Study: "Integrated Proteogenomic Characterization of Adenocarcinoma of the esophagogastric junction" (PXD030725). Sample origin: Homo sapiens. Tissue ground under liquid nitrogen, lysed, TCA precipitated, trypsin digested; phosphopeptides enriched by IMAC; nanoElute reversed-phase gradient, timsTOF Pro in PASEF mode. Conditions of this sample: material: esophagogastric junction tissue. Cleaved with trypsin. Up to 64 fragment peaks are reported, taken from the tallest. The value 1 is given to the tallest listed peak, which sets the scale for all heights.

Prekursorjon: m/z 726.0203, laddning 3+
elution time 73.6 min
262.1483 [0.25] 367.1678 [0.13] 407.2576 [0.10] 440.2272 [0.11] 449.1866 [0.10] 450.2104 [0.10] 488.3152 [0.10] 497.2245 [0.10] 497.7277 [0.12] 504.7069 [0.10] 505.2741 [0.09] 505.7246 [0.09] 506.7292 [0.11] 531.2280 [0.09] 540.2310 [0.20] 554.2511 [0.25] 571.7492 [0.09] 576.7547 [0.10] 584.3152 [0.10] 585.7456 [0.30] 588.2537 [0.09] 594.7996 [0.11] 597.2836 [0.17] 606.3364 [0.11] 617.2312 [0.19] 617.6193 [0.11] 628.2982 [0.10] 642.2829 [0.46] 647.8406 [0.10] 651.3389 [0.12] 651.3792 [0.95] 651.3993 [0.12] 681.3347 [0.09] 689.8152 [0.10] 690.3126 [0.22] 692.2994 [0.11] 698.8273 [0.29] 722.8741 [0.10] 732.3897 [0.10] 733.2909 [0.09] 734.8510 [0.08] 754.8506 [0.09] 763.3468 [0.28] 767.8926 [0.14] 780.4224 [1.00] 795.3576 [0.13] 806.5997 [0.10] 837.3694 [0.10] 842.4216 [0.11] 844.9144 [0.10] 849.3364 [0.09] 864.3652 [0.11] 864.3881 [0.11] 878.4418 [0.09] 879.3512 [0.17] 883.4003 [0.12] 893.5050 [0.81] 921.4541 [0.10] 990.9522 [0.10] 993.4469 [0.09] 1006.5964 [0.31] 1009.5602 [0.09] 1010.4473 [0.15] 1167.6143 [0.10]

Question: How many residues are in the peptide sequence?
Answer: The peptide is 19 residues long.

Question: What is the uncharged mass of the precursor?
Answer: 2175.039 Da, the result of (m/z minus 1.00728) times 3.

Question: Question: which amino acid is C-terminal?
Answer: Arginine, symbol R.

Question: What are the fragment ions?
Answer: [(262.1483, "y_2 +SR"), (488.3152, "y_4 +LL"), (651.3792, "y_5 +Y"), (780.4224, "y_6 +E"), (893.5050, "y_7 +L"), (1006.5964, "y_8 +L"), (647.8406, "y_10^2+ +QC(cam)"), (554.2511, "b_5"), (795.3576, "b_8 +PGS"), (1010.4473, "b_10 +SQ"), (505.7246, "b_10^2+"), (585.7456, "b_11^2+ +C(cam)"), (642.2829, "b_12^2+ +L"), (698.8273, "b_13^2+ +L"), (763.3468, "b_14^2+ +E"), (690.3126, "b_7-18"), (864.3881, "b_9-18"), (689.8152, "b_13-18^2+"), (617.2312, "PGSSQC(cam) internal")]

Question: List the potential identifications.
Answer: ISHESPGSSQC(cam)LLEYLLSR (confidence 99%)

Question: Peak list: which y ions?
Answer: y2, y4, y5, y6, y7, y8 and y10.